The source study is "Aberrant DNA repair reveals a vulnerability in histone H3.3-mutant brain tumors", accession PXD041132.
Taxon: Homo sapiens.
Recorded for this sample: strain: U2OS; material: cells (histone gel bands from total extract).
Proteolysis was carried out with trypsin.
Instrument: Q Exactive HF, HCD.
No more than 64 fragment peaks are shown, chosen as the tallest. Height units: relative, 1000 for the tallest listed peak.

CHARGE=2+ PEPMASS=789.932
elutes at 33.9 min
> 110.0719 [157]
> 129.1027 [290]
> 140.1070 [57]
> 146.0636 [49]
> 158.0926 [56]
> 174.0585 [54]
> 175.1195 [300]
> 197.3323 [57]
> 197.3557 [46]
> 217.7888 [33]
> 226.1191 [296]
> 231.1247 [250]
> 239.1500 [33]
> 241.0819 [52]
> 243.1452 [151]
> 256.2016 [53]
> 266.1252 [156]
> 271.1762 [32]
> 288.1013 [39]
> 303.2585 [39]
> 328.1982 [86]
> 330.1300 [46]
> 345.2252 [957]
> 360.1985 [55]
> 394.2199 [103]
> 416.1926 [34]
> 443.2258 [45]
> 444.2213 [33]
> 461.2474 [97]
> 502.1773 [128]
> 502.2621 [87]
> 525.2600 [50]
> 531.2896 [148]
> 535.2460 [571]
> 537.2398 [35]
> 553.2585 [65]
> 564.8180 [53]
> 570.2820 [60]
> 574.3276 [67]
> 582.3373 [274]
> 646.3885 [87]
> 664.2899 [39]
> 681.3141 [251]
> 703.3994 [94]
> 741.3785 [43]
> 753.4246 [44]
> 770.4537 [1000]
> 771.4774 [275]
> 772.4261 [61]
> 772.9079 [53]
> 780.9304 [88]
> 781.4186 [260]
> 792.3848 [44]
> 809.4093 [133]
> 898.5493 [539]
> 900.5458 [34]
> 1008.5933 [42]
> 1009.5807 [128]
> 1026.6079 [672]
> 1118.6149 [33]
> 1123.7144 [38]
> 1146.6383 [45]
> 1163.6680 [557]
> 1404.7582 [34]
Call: [Acetyl]-MNKHQKPVLTGQR (0.99)
Modifications: acetylation on the N-terminus; Molecular formula: C67H115N23O19S; Theoretical neutral mass: 1577.8460 Da; Share of listed intensity explained: 66%; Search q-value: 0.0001; From protein: eIF5-mimic protein 1 (BZW2, Q9Y6E2); Species: Homo sapiens; Order not shown by the fragments: P7-V8, G11-Q12
Ions assigned: immonium H (110.0719) | a1 (146.0636) | y1-NH3 (158.0926) | b1 (174.0585) | y1 (175.1195) | internal NK (243.1452) | internal HQ (266.1252) | b2 (288.1013) | y6-H2O++ (328.1982) | y3 (360.1985) | internal KHQ (394.2199) | b3 (416.1926) | y4-NH3 (444.2213) | y4 (461.2474) | a4 (525.2600) | b4-H2O (535.2460) | b4 (553.2585) | y5 (574.3276) | y10++ (582.3373) | y11++ (646.3885) | b5-NH3 (664.2899) | b5 (681.3141) | y12++ (703.3994) | y7-NH3 (753.4246) | y7 (770.4537) | precursor-H2O++ (780.9304) | precursor-NH3++ (781.4186) | b6-NH3 (792.3848) | b6 (809.4093) | y8 (898.5493) | y9-H2O (1008.5933) | y9-NH3 (1009.5807) | y9 (1026.6079) | b9 (1118.6149) | y10-NH3 (1146.6383) | y10 (1163.6680)